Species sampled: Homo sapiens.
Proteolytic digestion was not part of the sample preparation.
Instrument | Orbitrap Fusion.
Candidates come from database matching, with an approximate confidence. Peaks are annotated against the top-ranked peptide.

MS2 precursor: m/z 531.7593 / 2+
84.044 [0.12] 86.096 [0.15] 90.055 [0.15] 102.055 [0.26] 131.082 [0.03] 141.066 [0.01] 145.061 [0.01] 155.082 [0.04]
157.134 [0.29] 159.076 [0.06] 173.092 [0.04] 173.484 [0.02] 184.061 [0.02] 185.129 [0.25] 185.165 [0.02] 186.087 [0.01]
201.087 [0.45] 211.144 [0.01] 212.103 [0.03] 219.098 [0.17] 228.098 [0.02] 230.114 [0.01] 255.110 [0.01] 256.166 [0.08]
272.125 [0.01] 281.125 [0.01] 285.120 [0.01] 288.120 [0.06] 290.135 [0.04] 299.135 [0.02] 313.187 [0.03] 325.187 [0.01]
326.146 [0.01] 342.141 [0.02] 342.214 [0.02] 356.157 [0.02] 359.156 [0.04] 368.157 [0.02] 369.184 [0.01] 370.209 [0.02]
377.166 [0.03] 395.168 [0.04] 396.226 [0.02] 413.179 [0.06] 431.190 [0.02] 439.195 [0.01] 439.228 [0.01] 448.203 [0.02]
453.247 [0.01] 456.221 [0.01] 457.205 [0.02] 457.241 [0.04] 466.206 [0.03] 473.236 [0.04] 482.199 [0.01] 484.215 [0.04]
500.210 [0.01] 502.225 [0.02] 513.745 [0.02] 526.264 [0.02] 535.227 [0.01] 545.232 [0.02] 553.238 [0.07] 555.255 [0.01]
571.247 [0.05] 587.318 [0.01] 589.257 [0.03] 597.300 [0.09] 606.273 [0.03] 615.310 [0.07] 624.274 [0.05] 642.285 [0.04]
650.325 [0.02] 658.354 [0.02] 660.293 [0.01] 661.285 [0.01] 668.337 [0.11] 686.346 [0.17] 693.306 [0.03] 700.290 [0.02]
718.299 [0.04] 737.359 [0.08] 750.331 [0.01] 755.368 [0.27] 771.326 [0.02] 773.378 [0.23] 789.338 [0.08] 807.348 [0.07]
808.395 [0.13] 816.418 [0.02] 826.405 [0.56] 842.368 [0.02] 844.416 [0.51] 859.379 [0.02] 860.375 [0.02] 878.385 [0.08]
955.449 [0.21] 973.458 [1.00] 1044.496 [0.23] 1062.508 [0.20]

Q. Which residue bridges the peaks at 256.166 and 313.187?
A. Between the peaks lies a gap of 57.021, matching glycine (G), for which the residue mass is 57.021.

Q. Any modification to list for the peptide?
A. The answer is no.

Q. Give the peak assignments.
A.
y1+ +A	90.055
y2+ +E	219.098
y3+ +A	290.135
y4+ +S	377.166
y5+ +A	448.203
y7+ +GT	606.273
y8+ +S	693.306
y9+ +G	750.331
y10+ +G	807.348
y11+ +A	878.385
b2+ +AL	185.129
b3+ +A	256.166
b4+ +G	313.187
b5+ +G	370.209
b6+ +S	457.241
b8+ +GT	615.310
b9+ +A	686.346
b10+ +S	773.378
b11+ +A	844.416
b12+ +E	973.458
y2-H2O+	201.087
y3-H2O+	272.125
y4-H2O+	359.156
y10-H2O+	789.338
y11-H2O+	860.375
b6-H2O+	439.228
b8-H2O+	597.300
b9-H2O+	668.337
b10-H2O+	755.368
b11-H2O+	826.405
b12-H2O+	955.449
a2+	157.134
a5+	342.214
a8+	587.318
a9+	658.354
a11+	816.418
precursor+	1062.508
int(GT-CO)	131.082
int(GT-H2O)	141.066
int(GS)	145.061
int(TA-H2O)	155.082
int(GT)	159.076
int(TA)	173.092
int(AGG)	186.087
int(GTA-H2O)	212.103
int(GTA)	230.114
int(SAE)	288.120
imm E-H2O	84.044
imm L/I	86.096
imm E	102.055

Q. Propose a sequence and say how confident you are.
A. ALAGGSGTASAEA
Match confidence: very high